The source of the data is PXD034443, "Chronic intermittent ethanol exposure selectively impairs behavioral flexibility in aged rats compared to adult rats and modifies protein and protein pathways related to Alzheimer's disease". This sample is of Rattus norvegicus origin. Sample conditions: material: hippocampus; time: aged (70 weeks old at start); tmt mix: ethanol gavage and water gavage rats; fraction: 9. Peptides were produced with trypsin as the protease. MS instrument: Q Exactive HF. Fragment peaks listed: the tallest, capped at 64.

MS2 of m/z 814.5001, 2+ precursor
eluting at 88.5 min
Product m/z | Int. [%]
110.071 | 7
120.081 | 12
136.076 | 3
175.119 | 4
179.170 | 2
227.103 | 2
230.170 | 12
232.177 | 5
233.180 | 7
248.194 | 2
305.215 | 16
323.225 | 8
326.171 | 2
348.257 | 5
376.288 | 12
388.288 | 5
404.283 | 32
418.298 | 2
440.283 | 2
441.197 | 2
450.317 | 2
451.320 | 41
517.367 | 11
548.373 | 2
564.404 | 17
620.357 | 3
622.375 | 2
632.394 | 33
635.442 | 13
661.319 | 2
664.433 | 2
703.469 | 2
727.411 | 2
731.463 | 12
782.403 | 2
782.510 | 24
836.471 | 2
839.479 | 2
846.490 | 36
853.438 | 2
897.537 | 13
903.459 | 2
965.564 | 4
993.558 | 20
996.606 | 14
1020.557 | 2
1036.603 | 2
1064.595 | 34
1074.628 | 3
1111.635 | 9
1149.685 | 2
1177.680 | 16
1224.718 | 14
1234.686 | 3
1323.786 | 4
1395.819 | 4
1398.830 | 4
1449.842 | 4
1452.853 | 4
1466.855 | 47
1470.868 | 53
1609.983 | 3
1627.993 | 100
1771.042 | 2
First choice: [TMTpro]-VLDVDFAIK[TMTpro] [confident, 99%]
Bonds covered: 8 of 8 | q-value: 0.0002 | Order not shown by the fragments: none
Labelled peaks: 451.320 [y1] | 564.404 [y2] | 635.442 [y3] | 782.510 [y4] | 897.537 [y5] | 996.606 [y6] | 1111.635 [y7] | 1224.718 [y8] | 404.283 [b1] | 517.367 [b2] | 632.394 [b3] | 731.463 [b4] | 846.490 [b5] | 993.558 [b6] | 1064.595 [b7] | 1177.680 [b8] | 376.288 [a1] | 703.469 [a4] | 965.564 [a6] | 1036.603 [a7] | 1149.685 [a8] | 1627.993 [p] | 120.081 [immonium F] | 305.215 [intact tag]